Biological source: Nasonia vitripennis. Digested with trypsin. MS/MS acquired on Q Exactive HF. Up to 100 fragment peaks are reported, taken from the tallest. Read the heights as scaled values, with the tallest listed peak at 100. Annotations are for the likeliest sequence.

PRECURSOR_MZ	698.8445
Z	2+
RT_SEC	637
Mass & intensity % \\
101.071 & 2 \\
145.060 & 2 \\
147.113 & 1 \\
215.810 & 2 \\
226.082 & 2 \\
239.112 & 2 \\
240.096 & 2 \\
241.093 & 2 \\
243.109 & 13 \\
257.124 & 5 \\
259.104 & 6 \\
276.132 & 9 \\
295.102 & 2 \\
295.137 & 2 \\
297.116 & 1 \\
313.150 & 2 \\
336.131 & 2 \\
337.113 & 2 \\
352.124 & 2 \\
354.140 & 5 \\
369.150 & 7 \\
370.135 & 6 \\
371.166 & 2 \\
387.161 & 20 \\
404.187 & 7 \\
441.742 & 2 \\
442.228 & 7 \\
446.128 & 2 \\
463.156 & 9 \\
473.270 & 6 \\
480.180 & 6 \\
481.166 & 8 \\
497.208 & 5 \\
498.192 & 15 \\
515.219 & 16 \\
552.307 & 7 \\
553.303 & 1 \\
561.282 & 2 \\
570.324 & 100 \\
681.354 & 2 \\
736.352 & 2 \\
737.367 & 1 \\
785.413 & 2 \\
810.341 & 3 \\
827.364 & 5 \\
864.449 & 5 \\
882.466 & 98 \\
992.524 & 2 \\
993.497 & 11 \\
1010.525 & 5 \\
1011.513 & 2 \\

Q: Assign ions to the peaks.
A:
- 147.113: y1 +K
- 473.270: y4 +PTQ
- 570.324: y5 +P
- 785.413: y7 +SQ
- 882.466: y8 +P
- 1010.525: y9 +Q
- 145.060: b2 +GS
- 259.104: b3 +N
- 387.161: b4 +Q
- 515.219: b5 +Q
- 827.364: b8 +PSQ
- 552.307: y5-H2O
- 553.303: y5-NH3
- 681.354: y6-NH3
- 864.449: y8-H2O
- 993.497: y9-NH3
- 561.282: y10-NH3++
- 241.093: b3-H2O
- 369.150: b4-H2O
- 370.135: b4-NH3
- 497.208: b5-H2O
- 498.192: b5-NH3
- 810.341: b8-NH3
- 243.109: internal NQ
- 257.124: internal QQ
- 295.137: internal QPS-H2O
- 313.150: internal QPS
- 371.166: internal NQQ
- 101.071: imm Q

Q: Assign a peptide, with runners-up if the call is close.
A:
  GSNQQPSQPPTQK (confidence 0.99)

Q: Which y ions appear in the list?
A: y1, y4, y5, y7, y8 and y9.

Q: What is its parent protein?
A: Uncharacterized protein (A0A7M7HC85), residues 6 to 18.

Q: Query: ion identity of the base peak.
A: The signal at m/z 570.324 corresponds to y5, namely the last 5 residues (PPTQK), charge 1+.